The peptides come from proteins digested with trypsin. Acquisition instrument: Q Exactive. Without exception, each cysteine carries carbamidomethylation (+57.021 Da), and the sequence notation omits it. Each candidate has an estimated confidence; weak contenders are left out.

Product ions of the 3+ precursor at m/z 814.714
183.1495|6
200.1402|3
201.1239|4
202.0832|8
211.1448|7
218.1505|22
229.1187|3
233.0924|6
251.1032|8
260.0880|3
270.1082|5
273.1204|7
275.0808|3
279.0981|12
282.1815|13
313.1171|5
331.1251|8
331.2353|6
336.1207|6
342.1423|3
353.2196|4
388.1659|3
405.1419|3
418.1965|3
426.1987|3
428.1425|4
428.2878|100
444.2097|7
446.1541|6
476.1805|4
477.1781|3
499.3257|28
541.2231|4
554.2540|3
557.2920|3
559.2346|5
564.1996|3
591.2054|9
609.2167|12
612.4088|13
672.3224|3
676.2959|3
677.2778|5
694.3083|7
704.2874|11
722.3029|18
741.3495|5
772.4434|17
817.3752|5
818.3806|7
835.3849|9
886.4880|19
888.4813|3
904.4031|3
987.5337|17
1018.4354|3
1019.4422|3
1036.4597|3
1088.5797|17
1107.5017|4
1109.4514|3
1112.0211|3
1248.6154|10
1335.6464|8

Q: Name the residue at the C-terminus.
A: Residue: lysine (K).

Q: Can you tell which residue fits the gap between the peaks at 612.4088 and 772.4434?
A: The two peaks differ by 160.0346; this matches cysteine (C) with carbamidomethylation, residue mass 160.0306.

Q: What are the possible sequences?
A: YDGSADIISNASCTTNCLAPLAK
Confidence in the match: 99%

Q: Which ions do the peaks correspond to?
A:
  428.2878 y4
  499.3257 y5
  218.1505 y2
  886.4880 y8
  722.3029 b7
  772.4434 y7
  1088.5797 y10
  987.5337 y9
  282.1815 LAP internal
  612.4088 y6
  279.0981 b2
  609.2167 b6
  704.2874 b7-18
  1248.6154 y11
  835.3849 b8
  591.2054 b6-18
  251.1032 a2
  1335.6464 y12
  202.0832 SN internal
  331.1251 DGSA internal
  273.1204 SNA internal
  211.1448 PL internal
  694.3083 a7
  336.1207 b3
  331.2353 y3
  183.1495 PL-28 internal
  817.3752 b8-18
  476.1805 b5-18
  1107.5017 b11
  201.1239 y2-17
  353.2196 APLA internal
  1036.4597 b10
  200.1402 y2-18
  1019.4422 b10-17
  275.0808 NC internal
  477.1781 CTTN internal
  904.4031 b9-18
  260.0880 DGS internal
  405.1419 b4-18
  229.1187 DI internal
  388.1659 NCL internal

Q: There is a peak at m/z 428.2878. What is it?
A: What appears at m/z 428.2878 is y4, namely the last 4 residues (PLAK), charge 1+.